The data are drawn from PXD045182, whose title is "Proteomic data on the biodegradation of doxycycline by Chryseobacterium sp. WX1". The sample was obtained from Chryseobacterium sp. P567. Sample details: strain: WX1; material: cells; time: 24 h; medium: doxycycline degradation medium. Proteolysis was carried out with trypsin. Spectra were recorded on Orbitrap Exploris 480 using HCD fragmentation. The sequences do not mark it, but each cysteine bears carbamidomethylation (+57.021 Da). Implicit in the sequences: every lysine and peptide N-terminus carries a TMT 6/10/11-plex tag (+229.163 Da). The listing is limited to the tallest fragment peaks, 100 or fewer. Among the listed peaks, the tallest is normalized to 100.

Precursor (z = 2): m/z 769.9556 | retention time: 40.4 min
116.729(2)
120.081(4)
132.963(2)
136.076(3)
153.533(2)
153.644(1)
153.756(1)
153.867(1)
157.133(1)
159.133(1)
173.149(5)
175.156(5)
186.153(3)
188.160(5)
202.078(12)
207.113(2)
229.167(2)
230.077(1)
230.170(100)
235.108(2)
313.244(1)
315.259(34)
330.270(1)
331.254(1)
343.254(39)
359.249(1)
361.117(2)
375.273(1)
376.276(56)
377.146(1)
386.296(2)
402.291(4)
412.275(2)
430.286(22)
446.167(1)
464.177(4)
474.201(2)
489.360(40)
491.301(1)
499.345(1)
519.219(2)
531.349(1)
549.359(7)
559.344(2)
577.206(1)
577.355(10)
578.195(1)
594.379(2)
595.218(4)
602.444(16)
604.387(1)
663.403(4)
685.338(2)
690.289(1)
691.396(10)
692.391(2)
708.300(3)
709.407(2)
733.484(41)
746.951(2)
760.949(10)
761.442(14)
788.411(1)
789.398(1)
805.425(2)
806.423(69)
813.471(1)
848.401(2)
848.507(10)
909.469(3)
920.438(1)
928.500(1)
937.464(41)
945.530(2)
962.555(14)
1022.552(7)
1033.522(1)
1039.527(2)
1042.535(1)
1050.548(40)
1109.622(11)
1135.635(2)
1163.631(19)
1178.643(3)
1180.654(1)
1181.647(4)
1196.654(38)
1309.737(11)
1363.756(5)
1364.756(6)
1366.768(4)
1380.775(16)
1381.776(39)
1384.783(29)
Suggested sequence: ISFNDMIIK
Chance of being right: 0.99
Modifications: only the fixed ones | Chemical formula: C65[13C]8H121N13[15N]2O18S | Intensity explained: 77% | Cleavages seen: 8 of 8 | Measured neutral mass: 1537.897 Da
Annotated peaks: {"230.170": "intact tag", "806.423": "b5", "376.276": "y1", "733.484": "y4", "937.464": "b6", "489.360": "y2", "1050.548": "b7", "343.254": "b1", "1196.654": "y8", "315.259": "a1", "430.286": "b2", "1163.631": "b8", "602.444": "y3", "761.442": "p-17^2", "962.555": "y6", "1109.622": "y7", "691.396": "b4", "848.507": "y5", "760.949": "p-18^2", "577.355": "b3", "1022.552": "a7", "549.359": "a3", "464.177": "int. SFND", "402.291": "a2", "120.081": "Imm-F", "663.403": "a4", "909.469": "a6", "1178.643": "y8-18", "361.117": "int. NDM", "559.344": "b3-18", "207.113": "int. SF-28", "945.530": "y6-17", "235.108": "int. SF", "412.275": "b2-18", "474.201": "int. NDMI", "1135.635": "a8", "789.398": "b5-17", "788.411": "b5-18", "359.249": "y1-17", "377.146": "int. FND", "230.077": "int. ND", "1033.522": "b7-17", "920.438": "b6-17"}